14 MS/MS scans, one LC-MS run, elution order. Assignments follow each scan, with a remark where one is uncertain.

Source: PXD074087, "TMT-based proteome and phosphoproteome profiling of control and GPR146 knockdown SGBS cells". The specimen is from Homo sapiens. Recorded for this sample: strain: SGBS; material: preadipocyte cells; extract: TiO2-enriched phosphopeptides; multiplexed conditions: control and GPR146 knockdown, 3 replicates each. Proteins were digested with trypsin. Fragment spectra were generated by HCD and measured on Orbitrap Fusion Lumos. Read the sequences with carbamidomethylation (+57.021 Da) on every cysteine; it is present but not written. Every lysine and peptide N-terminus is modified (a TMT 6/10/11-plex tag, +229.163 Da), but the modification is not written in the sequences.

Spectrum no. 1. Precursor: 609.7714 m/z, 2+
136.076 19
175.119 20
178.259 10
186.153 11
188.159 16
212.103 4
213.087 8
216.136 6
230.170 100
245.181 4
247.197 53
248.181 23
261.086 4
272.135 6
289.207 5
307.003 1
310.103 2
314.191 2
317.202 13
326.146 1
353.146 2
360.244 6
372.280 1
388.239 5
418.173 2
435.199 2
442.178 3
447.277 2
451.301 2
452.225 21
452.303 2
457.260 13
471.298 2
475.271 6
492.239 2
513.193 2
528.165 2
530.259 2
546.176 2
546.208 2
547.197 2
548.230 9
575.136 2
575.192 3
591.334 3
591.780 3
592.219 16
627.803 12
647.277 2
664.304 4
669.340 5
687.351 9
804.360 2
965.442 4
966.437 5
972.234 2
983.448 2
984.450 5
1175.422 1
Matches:
1. SAS(ph)PDYNR, secure, 98%
Modifications: phosphorylation on S3; Formula: C45[13C]4H77N13[15N]O20P; Calculated monoisotopic mass: 1217.5281 Da; Precursor mass error: +0.1 ppm; Share of listed intensity explained: 47%; Protein: E3 ubiquitin-protein ligase TRIP12 (TRIP12, Q14669)
Peaks accounted for: 136.076 imm(Y), 175.119 y1, 230.170 whole tag, 272.135 y2-NH3, 289.207 a1, 317.202 b1, 360.244 a2, 388.239 b2, 435.199 y3-NH3, 452.225 y3, 457.260 b3-H3PO4, 647.277 y5-NH3, 664.304 y5, 669.340 b5-H3PO4, 804.360 y7-H3PO4

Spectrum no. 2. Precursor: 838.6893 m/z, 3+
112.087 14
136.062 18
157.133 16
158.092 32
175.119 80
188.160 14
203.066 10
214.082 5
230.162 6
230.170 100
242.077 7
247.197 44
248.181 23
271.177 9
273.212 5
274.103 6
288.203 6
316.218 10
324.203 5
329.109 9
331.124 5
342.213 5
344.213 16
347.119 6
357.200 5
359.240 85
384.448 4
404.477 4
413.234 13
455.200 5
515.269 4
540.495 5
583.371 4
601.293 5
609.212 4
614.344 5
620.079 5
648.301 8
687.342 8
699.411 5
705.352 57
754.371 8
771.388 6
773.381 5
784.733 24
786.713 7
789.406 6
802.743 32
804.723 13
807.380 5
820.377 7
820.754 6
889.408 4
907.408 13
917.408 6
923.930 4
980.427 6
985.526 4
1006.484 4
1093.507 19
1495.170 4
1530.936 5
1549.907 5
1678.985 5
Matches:
1. NS(ph)SRDS(ph)GRGDSVSDSGSDALR, uncertain, 55%
2. NSS(ph)RDS(ph)GRGDSVSDSGSDALR, outside chance, 30%
3. NSSRDS(ph)GRGDS(ph)VSDSGSDALR, outside chance, 5%
4. NS(ph)S(ph)RDSGRGDSVSDSGSDALR, outside chance, 5%
Protein: Programmed cell death protein 4 (PDCD4, Q53EL6)
Peaks accounted for under the best match: 112.087 imm(R-NH3), 158.092 y1-NH3, 175.119 y1, 203.066 internal DS, 230.170 whole tag, 271.177 y2-NH3, 274.103 internal SDA, 288.203 y2, 316.218 a1, 331.124 internal GSDA, 342.213 y3-NH3, 344.213 b1, 347.119 internal SDSG, 359.240 y3, 413.234 b2-H3PO4, 601.293 y6-NH3, 687.342 y7-H2O, 705.352 y7, 771.388 b5-H3PO4, 820.377 y8, 889.408 y9-H2O, 907.408 y9, 1006.484 y10, 1093.507 y11

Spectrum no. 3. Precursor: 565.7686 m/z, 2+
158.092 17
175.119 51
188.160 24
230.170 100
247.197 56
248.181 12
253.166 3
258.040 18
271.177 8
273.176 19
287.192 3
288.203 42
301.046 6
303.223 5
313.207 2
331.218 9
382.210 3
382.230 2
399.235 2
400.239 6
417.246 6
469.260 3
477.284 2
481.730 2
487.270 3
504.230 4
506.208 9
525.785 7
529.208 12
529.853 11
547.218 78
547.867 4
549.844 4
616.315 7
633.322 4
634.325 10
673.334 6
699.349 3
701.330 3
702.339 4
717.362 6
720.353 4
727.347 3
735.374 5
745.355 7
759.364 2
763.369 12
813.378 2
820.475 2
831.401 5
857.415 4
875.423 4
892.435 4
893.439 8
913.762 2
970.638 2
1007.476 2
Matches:
1. TS(ph)SEELR, favoured, 80%
2. T(ph)SSEELR, outside chance, 15%
Protein: SLAIN motif-containing protein 2 (SLAIN2, Q9P270)
Peaks accounted for under the best match: 158.092 y1-NH3, 175.119 y1, 230.170 whole tag, 271.177 y2-NH3, 288.203 y2, 303.223 a1, 331.218 b1, 399.235 y3-H2O, 400.239 b2-H3PO4, 417.246 y3, 487.270 b3-H3PO4, 616.315 b4-H3PO4, 633.322 y5, 702.339 y6-H3PO4, 745.355 b5-H3PO4

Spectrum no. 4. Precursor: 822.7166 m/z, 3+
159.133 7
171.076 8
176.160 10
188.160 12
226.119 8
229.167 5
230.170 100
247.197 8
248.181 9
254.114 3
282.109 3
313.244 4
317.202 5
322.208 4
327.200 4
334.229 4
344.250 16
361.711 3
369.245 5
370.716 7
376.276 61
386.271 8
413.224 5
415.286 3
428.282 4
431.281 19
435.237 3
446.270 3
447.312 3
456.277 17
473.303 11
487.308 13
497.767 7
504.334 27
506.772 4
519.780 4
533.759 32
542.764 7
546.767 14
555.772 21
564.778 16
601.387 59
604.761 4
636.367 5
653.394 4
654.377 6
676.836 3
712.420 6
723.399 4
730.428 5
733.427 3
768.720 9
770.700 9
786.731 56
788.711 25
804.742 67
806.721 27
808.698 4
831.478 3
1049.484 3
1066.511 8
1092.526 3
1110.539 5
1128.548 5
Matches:
1. SRPT(ph)SEGSDIES(ph)TEPQK, uncertain, 50%
2. SRPTS(ph)EGSDIES(ph)TEPQK, outside chance, 35%
Protein: La-related protein 7 (LARP7, Q4G0J3)
Peaks accounted for under the best match: 230.170 whole tag, 317.202 b1, 327.200 b4-H3PO4²⁺, 370.716 b5-H3PO4²⁺, 376.276 y1, 435.237 b6-H3PO4²⁺, 456.277 b2-NH3, 473.303 b2, 487.308 y2-NH3, 504.334 y2, 564.778 b9-H3PO4²⁺, 601.387 y3, 604.761 b9-H2O²⁺, 653.394 b4-H3PO4, 712.420 y4-H2O, 730.428 y4, 831.478 y5, 1128.548 b9-H3PO4

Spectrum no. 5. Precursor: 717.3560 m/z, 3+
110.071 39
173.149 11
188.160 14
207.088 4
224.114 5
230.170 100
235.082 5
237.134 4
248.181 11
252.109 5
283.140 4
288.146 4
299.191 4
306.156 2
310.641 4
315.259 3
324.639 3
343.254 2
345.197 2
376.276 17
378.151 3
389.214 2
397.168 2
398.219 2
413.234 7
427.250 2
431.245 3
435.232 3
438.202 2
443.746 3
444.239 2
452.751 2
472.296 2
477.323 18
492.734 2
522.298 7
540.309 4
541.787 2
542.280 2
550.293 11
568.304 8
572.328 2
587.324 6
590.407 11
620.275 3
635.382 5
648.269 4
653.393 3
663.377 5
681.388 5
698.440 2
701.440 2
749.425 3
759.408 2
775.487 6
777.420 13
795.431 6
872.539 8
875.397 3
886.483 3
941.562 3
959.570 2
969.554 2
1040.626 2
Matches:
1. S(ph)NHLNHVS(ph)PGQLTK, secure, 99%
Modifications: phosphorylation on S1 and phosphorylation on S8; Formula: C81[13C]8H148N24[15N]2O31P2; Calculated monoisotopic mass: 2149.0488 Da; Precursor mass error: -1.2 ppm; Share of listed intensity explained: 61%; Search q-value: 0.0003; Protein: Cyclin-Y-like protein 1 (CCNYL1, Q8N7R7)
Peaks accounted for: 110.071 imm(H), 230.170 whole tag, 283.140 internal PGQ, 324.639 b3²⁺, 376.276 y1, 389.214 b5-H3PO4²⁺, 397.168 b1, 413.234 b2-H3PO4, 438.202 b5²⁺, 477.323 y2, 550.293 b3-H3PO4, 590.407 y3, 620.275 a3, 648.269 b3, 663.377 b4-H3PO4, 701.440 y4-NH3, 775.487 y5, 777.420 b5-H3PO4, 872.539 y6, 875.397 b5, 941.562 y7-H3PO4, 1040.626 y8-H3PO4

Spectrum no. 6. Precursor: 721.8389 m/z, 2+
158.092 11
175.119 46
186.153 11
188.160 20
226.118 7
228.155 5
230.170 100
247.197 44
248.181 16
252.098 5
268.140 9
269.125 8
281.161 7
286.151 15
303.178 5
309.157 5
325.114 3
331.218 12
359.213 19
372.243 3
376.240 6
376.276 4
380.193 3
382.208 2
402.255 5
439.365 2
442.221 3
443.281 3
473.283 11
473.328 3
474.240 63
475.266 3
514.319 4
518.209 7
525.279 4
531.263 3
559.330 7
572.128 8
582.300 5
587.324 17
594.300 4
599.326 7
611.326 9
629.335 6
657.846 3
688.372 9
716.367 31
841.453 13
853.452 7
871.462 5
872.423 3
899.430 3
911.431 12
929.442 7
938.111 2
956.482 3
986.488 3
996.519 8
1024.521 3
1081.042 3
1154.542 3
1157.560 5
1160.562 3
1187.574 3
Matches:
1. EDLESS(ph)GLQR, favoured, 65%
2. EDLES(ph)SGLQR, outside chance, 30%
Protein: Jupiter microtubule associated homolog 1 (JPT1, Q9UK76)
Peaks accounted for under the best match: 158.092 y1-NH3, 175.119 y1, 230.170 whole tag, 286.151 y2-NH3, 303.178 y2, 331.218 a1, 359.213 b1, 473.283 y4, 474.240 b2, 559.330 a3, 587.324 b3, 629.335 y6-H3PO4, 688.372 a4, 716.367 b4, 871.462 y8-H3PO4, 872.423 b6-H3PO4, 929.442 b7-H3PO4, 986.488 y9-H3PO4

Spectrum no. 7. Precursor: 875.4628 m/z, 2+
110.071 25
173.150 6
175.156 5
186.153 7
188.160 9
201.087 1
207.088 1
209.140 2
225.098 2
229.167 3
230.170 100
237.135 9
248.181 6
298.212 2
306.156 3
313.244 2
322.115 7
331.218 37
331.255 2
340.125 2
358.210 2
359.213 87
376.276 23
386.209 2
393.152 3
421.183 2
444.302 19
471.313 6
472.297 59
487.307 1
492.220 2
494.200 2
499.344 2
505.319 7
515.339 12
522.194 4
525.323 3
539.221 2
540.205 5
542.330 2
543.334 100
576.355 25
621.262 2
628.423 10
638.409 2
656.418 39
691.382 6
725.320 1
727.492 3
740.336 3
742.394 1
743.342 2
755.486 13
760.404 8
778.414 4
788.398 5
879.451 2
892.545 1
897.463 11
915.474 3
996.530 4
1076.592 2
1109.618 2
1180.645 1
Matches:
1. EIAIVHS(ph)DAEK, secure, 99%
Modifications: phosphorylation on S7; Formula: C68[13C]8H127N16[15N]2O26P; Calculated monoisotopic mass: 1748.9116 Da; Precursor mass error: -0.3 ppm; Share of listed intensity explained: 85%; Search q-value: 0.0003; Protein: Pinin (PNN, Q9H307)
Peaks accounted for: 110.071 imm(H), 201.087 internal AE, 209.140 internal VH-CO, 230.170 whole tag, 237.135 internal VH, 298.212 internal IAI, 331.218 a1, 359.213 b1, 376.276 y1, 421.183 y5-NH3²⁺, 444.302 a2, 472.297 b2, 487.307 y2-H2O, 505.319 y2, 515.339 a3, 525.323 b3-H2O, 543.334 b3, 576.355 y3, 628.423 a4, 638.409 b4-H2O, 656.418 b4, 691.382 y4, 727.492 a5, 755.486 b5, 760.404 y5-H3PO4, 892.545 b6, 897.463 y6-H3PO4, 996.530 y7-H3PO4, 1076.592 b8-H3PO4, 1109.618 y8-H3PO4, 1180.645 y9-H3PO4

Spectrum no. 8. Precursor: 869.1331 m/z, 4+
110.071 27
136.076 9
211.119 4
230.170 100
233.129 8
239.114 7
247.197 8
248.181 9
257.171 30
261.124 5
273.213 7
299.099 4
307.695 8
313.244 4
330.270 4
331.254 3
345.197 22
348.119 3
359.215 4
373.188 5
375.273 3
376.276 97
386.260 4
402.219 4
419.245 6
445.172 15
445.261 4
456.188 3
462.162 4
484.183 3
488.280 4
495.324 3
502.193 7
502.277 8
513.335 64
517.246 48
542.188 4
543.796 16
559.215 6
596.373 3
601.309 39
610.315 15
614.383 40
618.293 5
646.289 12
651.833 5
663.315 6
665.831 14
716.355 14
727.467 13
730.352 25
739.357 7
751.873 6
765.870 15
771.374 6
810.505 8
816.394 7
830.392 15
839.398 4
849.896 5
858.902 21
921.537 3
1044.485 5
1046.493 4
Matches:
1. DGDEKT(ph)DEEAEGPY(ph)SDNEM(ox)LTHK, uncertain, 55%
2. DGDEKT(ph)DEEAEGPYS(ph)DNEM(ox)LTHK, uncertain, 45%
Protein: Receptor expression-enhancing protein 3 (REEP3, Q6NUK4)
Peaks accounted for under the best match: 110.071 imm(H), 136.076 imm(Y), 211.119 internal TH-CO, 230.170 whole tag, 239.114 internal TH, 257.171 y2²⁺, 307.695 y3²⁺, 345.197 b1, 376.276 y1, 402.219 b2, 495.324 y2-H2O, 502.277 b5²⁺, 513.335 y2, 517.246 b3, 543.796 b6-H3PO4²⁺, 596.373 y3-H2O, 601.309 b7-H3PO4²⁺, 614.383 y3, 618.293 a4, 646.289 b4, 665.831 b8-H3PO4²⁺, 727.467 y4, 730.352 b9-H3PO4²⁺, 765.870 b10-H3PO4²⁺, 810.505 y5-CH4SO, 830.392 b11-H3PO4²⁺, 858.902 b12-H3PO4²⁺

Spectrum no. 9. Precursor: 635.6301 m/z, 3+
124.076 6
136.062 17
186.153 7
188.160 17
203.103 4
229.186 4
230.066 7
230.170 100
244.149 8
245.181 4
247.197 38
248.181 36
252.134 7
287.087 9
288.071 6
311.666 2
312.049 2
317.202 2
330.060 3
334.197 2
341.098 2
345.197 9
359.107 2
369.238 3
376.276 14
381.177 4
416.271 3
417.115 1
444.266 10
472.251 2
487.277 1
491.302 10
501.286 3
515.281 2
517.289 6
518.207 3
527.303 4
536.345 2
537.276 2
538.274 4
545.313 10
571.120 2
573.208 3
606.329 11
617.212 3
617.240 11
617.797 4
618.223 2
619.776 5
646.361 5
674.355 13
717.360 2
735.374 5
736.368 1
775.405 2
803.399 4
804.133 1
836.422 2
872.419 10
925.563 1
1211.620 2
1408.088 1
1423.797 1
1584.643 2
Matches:
1. DVTEES(ph)VTEDDK, secure, 98%
Modifications: phosphorylation on S6; Formula: C70[13C]8H128N15[15N]2O35P; Calculated monoisotopic mass: 1903.8705 Da; Precursor mass error: -1.1 ppm; Share of listed intensity explained: 46%; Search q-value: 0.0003; Protein: Overexpressed in colon carcinoma 1 protein (OCC1, Q8TAD7)
Peaks accounted for: 230.170 whole tag, 317.202 a1, 345.197 b1, 376.276 y1, 416.271 a2, 444.266 b2, 491.302 y2, 527.303 b3-H2O, 545.313 b3, 606.329 y3, 646.361 a4, 674.355 b4, 717.360 y4-H2O, 735.374 y4, 775.405 a5, 803.399 b5, 836.422 y5, 872.419 b6-H3PO4

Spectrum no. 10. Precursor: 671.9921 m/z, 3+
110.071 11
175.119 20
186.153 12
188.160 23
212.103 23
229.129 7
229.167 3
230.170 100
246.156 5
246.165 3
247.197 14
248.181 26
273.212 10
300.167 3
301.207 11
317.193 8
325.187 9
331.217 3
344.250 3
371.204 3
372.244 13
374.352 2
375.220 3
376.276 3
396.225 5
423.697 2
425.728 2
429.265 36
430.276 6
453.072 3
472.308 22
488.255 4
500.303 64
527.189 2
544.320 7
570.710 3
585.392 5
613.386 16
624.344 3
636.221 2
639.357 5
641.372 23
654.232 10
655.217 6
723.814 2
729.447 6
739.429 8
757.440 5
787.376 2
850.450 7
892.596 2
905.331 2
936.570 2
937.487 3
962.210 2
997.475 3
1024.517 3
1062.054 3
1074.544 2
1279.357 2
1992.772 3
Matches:
1. AAGALGSAS(ph)SGSM(ox)PNLAAR, outside chance, 35%
2. AAGALGSASSGS(ph)M(ox)PNLAAR, outside chance, 35%
3. AAGALGSASS(ph)GSM(ox)PNLAAR, outside chance, 30%
Protein: FERM domain-containing protein 4A (FRMD4A, Q9P2Q2)
Peaks accounted for under the best match: 175.119 y1, 212.103 internal PN, 229.129 y2-NH3, 230.170 whole tag, 246.156 y2, 273.212 a1, 300.167 y3-NH3, 301.207 b1, 317.193 y3, 325.187 internal PNL, 344.250 a2, 372.244 b2, 396.225 internal PNLA, 429.265 b3, 430.276 y4, 472.308 a4, 500.303 b4, 544.320 y5, 585.392 a5, 613.386 b5, 624.344 y6-NH3, 641.372 y6, 729.447 a7, 739.429 b7-H2O, 757.440 b7

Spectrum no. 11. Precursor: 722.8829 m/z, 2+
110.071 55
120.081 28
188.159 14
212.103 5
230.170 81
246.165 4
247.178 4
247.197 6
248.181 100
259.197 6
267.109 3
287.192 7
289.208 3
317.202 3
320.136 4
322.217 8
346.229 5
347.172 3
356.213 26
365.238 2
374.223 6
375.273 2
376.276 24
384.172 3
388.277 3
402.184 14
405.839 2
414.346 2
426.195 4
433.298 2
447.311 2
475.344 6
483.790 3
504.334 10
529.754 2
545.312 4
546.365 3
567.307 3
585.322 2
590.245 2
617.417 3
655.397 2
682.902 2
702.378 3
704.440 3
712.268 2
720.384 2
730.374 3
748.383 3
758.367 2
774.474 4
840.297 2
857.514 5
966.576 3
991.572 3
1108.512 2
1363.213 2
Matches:
1. GS(ph)PGGYLGAK, probable, 90%
2. GSPGGY(ph)LGAK, outside chance, 10%
Modifications: phosphorylation on S2; Formula: C56[13C]8H104N13[15N]2O20P; Calculated monoisotopic mass: 1443.7529 Da; Precursor mass error: -1.1 ppm; Share of listed intensity explained: 33%; Protein: Glycylpeptide N-tetradecanoyltransferase 2 (NMT2, O60551)
Peaks accounted for under the best match: 230.170 whole tag, 259.197 a1, 287.192 b1, 356.213 b2-H3PO4, 376.276 y1, 426.195 a2, 447.311 y2, 504.334 y3, 567.307 b5-H3PO4, 617.417 y4, 730.374 b6-H3PO4, 991.572 y8

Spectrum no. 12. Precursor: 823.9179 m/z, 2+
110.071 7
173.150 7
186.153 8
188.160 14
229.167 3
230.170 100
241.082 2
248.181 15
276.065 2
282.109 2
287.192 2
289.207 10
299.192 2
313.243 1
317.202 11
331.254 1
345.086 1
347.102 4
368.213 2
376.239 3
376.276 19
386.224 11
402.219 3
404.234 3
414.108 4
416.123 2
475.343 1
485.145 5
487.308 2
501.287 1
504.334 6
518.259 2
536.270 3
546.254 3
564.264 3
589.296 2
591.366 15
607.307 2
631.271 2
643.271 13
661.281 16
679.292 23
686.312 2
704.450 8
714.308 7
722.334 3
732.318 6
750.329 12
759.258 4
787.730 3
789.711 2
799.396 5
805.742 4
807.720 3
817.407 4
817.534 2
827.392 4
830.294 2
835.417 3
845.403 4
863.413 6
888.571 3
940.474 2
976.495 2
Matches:
1. SS(ph)CDAILSQK, probable, 95%
2. S(ph)SCDAILSQK, outside chance, 5%
Modifications: phosphorylation on S2; Formula: C60[13C]8H118N15[15N]2O25PS; Calculated monoisotopic mass: 1645.8152 Da; Precursor mass error: +3.7 ppm; Share of listed intensity explained: 53%; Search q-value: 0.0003; Protein: Rho GTPase-activating protein 20 (ARHGAP20, Q9P2F6)
Peaks accounted for under the best match: 230.170 whole tag, 289.207 a1, 317.202 b1, 347.102 internal CDA, 376.276 y1, 386.224 b2-H3PO4, 487.308 y2-NH3, 504.334 y2, 546.254 b3-H3PO4, 591.366 y3, 661.281 b4-H3PO4, 704.450 y4, 732.318 b5-H3PO4, 759.258 b4, 817.534 y5, 830.294 b5, 845.403 b6-H3PO4, 888.571 y6

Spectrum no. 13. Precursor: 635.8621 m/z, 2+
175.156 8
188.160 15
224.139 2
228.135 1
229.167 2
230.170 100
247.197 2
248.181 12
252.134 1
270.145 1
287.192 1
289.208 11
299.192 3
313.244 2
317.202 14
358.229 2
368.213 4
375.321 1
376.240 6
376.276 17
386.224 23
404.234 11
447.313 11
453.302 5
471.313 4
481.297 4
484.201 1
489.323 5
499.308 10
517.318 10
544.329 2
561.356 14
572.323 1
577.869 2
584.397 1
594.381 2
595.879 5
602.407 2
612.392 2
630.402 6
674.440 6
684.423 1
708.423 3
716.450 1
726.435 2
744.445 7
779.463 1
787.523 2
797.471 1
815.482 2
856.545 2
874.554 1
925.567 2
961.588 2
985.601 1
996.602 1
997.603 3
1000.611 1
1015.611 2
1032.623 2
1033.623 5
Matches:
1. SS(ph)LLNAK, probable, 90%
2. SS(ph)ILNAK, outside chance, 5%
Modifications: phosphorylation on S2; Formula: C47[13C]8H98N11[15N]2O18P; Calculated monoisotopic mass: 1269.7099 Da; Precursor mass error: -0.2 ppm; Share of listed intensity explained: 58%
Peaks accounted for under the best match: 230.170 whole tag, 289.208 a1, 317.202 b1, 376.276 y1, 386.224 b2-H3PO4, 447.313 y2, 484.201 b2, 499.308 b3-H3PO4, 544.329 y3-NH3, 561.356 y3, 612.392 b4-H3PO4, 674.440 y4, 726.435 b5-H3PO4, 787.523 y5, 797.471 b6-H3PO4, 856.545 y6-H3PO4

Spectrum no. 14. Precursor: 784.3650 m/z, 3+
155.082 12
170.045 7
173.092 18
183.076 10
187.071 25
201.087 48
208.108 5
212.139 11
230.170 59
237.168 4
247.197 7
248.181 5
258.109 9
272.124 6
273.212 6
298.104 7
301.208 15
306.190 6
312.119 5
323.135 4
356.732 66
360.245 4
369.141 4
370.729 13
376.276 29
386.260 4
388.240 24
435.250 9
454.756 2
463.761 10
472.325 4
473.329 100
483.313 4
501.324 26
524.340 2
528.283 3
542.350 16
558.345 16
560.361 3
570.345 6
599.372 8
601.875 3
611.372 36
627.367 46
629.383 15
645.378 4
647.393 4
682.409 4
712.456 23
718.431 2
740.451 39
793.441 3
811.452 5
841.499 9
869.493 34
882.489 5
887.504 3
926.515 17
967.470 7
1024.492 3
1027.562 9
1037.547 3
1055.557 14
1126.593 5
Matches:
1. ASLGS(ph)LEGEAEAEASS(ph)PK, favoured, 65%
2. ASLGS(ph)LEGEAEAEAS(ph)SPK, outside chance, 30%
Protein: Neuroblast differentiation-associated protein AHNAK (AHNAK, Q09666)
Peaks accounted for under the best match: 173.092 internal EA-CO, 183.076 internal EA-H2O, 187.071 internal EG, 201.087 internal EA, 230.170 whole tag, 237.168 y2²⁺, 258.109 internal GEA, 272.124 internal AEA, 273.212 a1, 301.208 b1, 360.245 a2, 376.276 y1, 388.240 b2, 473.329 y2, 483.313 b3-H2O, 501.324 b3, 542.350 y3-H3PO4, 558.345 b4, 627.367 b5-H3PO4, 629.383 y4-H3PO4, 740.451 b6-H3PO4, 869.493 b7-H3PO4, 926.515 b8-H3PO4, 967.470 b7, 1024.492 b8, 1055.557 b9-H3PO4, 1126.593 b10-H3PO4